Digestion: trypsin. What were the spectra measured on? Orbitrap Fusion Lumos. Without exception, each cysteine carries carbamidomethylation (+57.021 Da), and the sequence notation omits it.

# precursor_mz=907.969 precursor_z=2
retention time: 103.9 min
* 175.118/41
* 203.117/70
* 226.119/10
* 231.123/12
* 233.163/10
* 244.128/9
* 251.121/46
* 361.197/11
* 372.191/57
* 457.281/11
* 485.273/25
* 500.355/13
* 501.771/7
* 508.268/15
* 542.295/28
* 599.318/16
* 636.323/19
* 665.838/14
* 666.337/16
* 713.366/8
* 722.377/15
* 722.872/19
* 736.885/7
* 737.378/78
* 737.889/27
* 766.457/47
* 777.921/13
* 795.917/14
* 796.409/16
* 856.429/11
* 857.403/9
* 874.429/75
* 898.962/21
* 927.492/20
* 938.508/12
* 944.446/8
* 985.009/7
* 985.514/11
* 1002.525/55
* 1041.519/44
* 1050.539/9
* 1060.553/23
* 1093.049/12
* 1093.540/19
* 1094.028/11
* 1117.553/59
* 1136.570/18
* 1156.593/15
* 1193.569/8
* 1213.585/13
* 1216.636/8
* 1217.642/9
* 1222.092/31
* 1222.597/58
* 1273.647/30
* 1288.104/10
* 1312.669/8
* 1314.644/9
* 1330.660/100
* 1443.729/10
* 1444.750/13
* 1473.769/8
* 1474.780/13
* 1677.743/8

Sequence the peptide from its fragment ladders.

The precursor has m/z 907.969 and charge 2+, which gives a neutral mass of 1813.923 Da.

y ladder as read from the C-terminus, with water plus a proton (19.018) as the base:
y1 175.118: +156.100 = R
y2 361.197: +186.079 = W
y3 508.268: +147.071 = F
y4 636.323: +128.055 = Q
y5 737.378: +101.055 = T
y6 874.429: +137.051 = H
y7 1002.525: +128.096 = K
y8 1117.553: +115.028 = D
y9 1216.636: +99.083 = V
y10 1273.647: +57.011 = G
y11 1330.660: +57.013 = G
y12 1443.729: +113.069 = L/I
How far from the last y ion to MH+? 371.20 = a gap of unknown composition

b series (read from the N-terminus; start 1.007, a proton):
b? 372.191: +371.184 = a gap of unknown composition
b? 485.273: +113.082 = L/I
b? 542.295: +57.022 = G
b? 599.318: +57.023 = G

Putting the steps together: <371.184>LGGVDKHTQFWR. This is not a full sequence. I and L are not distinguished.

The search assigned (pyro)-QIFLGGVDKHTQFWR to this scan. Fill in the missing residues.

(pyro)-QIF accounts for the 371.184 gap (calc. 371.185).
Calculated mass 1813.926 Da; observed 1813.923 Da.

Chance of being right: 0.99
Peak assignments: y11 (1330.66); y5 (737.38); y6 (874.43); y8 (1117.55); b3 (372.19); y7 (1002.53); y1 (175.12); y10 (1273.65); b5 (542.30); b4 (485.27); b10-H2O (1060.55); prec-H2O++ (898.96); y12++ iso1 (722.87); y4 (636.32); b6 (599.32); y11++ iso1 (666.34); y3 (508.27); y12++ (722.38); y11++ (665.84); y13++ (795.92); y2 (361.20); a4 (457.28); y6-H2O (856.43); y12 (1443.73); int(DK) (244.13); y6-NH3 (857.40); y9 iso1 (1217.64); y9 (1216.64); y11-H2O (1312.67); y12-H2O++ (713.37); y7++ (501.77)